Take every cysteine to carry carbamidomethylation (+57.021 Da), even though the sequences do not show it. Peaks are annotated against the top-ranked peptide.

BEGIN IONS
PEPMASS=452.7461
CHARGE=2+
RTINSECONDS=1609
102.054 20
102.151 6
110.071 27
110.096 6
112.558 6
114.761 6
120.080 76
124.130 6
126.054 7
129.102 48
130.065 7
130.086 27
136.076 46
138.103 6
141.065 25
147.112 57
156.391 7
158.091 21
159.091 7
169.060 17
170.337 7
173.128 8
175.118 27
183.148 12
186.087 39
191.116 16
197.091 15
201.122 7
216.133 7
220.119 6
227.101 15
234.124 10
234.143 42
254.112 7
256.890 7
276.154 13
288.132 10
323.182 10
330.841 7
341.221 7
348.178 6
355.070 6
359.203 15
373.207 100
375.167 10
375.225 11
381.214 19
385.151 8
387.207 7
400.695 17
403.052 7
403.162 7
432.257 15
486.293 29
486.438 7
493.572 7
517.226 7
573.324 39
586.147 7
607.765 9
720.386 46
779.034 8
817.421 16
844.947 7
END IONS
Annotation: y1 +K (147.112) | y2 +Q[+0.9840] (276.154) | y3 +P (373.207) | y4 +L (486.293) | y5 +S (573.324) | y6 +F (720.386) | y1-H2O (129.102) | y1-NH3 (130.086) | imm(F) (120.080)
Leading candidate: SPFSLPQ[+0.9840]K (fairly high, 90%)
PTMs: deamidation on Q7 | Theoretical neutral mass: 903.4702 Da | Precursor error: +8.2 ppm | Share of listed intensity explained: 39% | Bond coverage: 6 of 7 | Taxon: Homo sapiens | Order not fixed by the main ion series: S1-P2

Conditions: Sample: Homo sapiens. Protease for the digest: trypsin. Fragmentation type: HCD.